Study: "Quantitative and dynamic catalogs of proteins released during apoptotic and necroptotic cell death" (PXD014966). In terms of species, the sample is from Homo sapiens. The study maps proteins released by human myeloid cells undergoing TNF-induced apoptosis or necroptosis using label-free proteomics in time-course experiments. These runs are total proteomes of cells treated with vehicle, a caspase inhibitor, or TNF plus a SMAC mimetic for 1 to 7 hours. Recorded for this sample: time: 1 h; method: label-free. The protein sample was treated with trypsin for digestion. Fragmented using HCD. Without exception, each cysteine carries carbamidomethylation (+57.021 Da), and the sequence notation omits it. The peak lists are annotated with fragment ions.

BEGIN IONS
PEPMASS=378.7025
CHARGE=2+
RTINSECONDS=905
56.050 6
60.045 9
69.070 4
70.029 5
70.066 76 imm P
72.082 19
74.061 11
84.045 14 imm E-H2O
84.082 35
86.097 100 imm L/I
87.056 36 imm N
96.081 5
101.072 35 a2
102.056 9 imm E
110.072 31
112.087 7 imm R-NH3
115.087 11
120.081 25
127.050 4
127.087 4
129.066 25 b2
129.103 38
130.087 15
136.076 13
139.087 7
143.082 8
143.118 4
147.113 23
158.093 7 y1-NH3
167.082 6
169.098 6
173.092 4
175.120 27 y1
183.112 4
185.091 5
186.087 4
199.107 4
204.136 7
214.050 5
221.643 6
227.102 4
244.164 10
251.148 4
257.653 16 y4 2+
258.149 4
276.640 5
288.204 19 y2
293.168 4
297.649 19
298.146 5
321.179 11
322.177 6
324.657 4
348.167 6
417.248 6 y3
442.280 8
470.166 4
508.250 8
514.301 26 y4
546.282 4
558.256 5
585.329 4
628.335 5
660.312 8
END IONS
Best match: GANPELR
Posterior probability: 98%
Also possible: n/a
Modifications: none
Calculated mass: 755.3926 Da
Error: -2.8 ppm
Backbone bonds with an ion: 5 of 6
From protein: Histone-lysine N-methyltransferase EHMT2 (EHMT2, Q96KQ7)
Protein positions: 874-880
Neutral mass: 755.390 Da
Stretches of unproven order: G1-A2